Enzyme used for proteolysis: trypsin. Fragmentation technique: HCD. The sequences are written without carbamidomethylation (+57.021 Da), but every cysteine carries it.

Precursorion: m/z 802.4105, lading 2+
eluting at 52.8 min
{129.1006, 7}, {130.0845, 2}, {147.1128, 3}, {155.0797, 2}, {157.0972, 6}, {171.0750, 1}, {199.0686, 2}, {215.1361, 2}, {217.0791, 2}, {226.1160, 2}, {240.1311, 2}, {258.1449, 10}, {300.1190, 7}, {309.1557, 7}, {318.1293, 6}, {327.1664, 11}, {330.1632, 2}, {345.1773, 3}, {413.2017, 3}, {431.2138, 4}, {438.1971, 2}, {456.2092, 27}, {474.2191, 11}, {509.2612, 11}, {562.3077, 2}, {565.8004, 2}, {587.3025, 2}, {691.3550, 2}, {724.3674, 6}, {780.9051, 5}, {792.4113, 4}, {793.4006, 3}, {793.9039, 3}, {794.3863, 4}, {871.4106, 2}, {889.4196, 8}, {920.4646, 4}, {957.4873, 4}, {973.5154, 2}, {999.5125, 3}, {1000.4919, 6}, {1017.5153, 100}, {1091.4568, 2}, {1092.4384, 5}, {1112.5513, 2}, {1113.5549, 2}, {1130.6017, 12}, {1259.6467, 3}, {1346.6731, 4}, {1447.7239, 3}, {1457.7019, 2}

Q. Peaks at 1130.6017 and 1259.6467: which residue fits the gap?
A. The spacing of 129.0450 matches glutamate (E), whose residue mass is 129.0426.

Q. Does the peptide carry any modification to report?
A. Yes, it bears carbamylation on the N-terminus.

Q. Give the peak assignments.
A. y1+ = 147.1128; y4+ = 562.3077; y5+ = 691.3550; y6+ = 792.4113; y7+ = 920.4646; y8+ = 1017.5153; y8++ = 509.2612; y9+ = 1130.6017; y9++ = 565.8004; y10+ = 1259.6467; y11+ = 1346.6731; y12+ = 1447.7239; y12++ = 724.3674; b1+ = 157.0972; b2+ = 258.1449; b3+ = 345.1773; b4+ = 474.2191; b5+ = 587.3025; b12+ = 1457.7019; y1-NH3+ = 130.0845; y8-H2O+ = 999.5125; y8-NH3+ = 1000.4919; b2-H2O+ = 240.1311; b3-H2O+ = 327.1664; b4-H2O+ = 456.2092; a1+ = 129.1006; p-H2O++ = 793.4006; p-NH3++ = 793.9039; int(TSE-H2O) = 300.1190; int(TSE) = 318.1293; int(SEI) = 330.1632; int(TSEI) = 431.2138

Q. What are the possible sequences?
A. [Carbamyl]-ITSEIPQTERMQK
Estimated confidence: 0.99

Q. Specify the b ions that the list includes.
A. b1, b2, b3, b4, b5 and b12.

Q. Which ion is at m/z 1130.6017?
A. At m/z 1130.6017 the ion is y9+, which denotes the last 9 residues (IPQTERMQK), charge 1+.

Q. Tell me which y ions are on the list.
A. y1, y4, y5, y6, y7, y8, y9, y10, y11 and y12.